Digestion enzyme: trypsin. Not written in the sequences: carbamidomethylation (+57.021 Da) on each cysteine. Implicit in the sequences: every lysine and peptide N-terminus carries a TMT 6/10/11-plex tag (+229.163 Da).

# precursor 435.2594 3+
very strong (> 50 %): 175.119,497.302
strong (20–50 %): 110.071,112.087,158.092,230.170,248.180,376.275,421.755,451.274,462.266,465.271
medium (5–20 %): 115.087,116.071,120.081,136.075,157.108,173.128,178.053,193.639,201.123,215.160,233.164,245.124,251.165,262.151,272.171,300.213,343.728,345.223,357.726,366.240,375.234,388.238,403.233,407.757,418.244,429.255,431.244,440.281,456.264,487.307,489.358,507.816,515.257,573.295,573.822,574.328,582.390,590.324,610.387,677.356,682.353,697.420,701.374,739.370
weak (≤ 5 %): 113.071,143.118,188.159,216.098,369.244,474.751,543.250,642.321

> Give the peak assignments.
y1 +R 175.119
y2 +S 262.151
y3 +L 375.234
y4 +S 462.266
y5 +Q 590.324
y6 +S 677.356
b1(2+) +R 193.639
b5(2+) 357.726
b6(2+) +Q 421.755
b7(2+) +S 465.271
y1-H2O 157.108
y1-NH3 158.092
y2-NH3 245.124
y5-NH3 573.295
b2-NH3 440.281
b3-NH3 497.302
b4-NH3 610.387
b5-NH3 697.420
b7-H2O(2+) 456.264
precursor-H2O(3+) 429.255
int LS-CO 173.128
int LS 201.123
int SQ 216.098
immonium R-NH3 112.087
tag ion 230.170

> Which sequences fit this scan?
RAGLSQSLSR
Estimated probability: 99%
Other possibilities: n/a

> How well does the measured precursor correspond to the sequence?
Against the calculated m/z of 435.2596, the error is -0.5 ppm.